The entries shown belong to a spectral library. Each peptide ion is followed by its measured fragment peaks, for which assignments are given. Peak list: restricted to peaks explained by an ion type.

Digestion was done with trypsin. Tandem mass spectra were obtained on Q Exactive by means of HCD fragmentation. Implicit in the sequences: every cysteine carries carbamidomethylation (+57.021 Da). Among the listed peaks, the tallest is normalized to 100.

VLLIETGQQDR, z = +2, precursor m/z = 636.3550
101.07 | 31 [immonium Q]
102.06 | 24 [immonium E]
175.12 | 45 [y(1)]
185.17 | 69 [a(2)]
213.16 | 100 [b(2)]
326.24 | 30 [b(3)]
603.29 | 25 [y(5)]
704.34 | 44 [y(6)]
833.38 | 64 [y(7)]
946.46 | 54 [y(8)]
1059.54 | 47 [y(9)]
Conf.: 99%

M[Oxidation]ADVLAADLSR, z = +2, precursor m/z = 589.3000
155.08 | 19 [b(2)-CH4SO]
175.12 | 100 [y(1)]
191.08 | 54 [a(2)]
219.08 | 67 [b(2)]
258.11 | 19 [AAD internal]
270.11 | 17 [b(3)-CH4SO]
334.11 | 52 [b(3)]
375.24 | 39 [y(3)]
433.17 | 26 [b(4)]
490.26 | 28 [y(4)]
561.30 | 33 [y(5)]
580.78 | 60 [precursor-NH3^2]
632.34 | 88 [y(6)]
745.42 | 81 [y(7)]
844.50 | 31 [y(8)]
959.52 | 34 [y(9)]
Conf.: 99%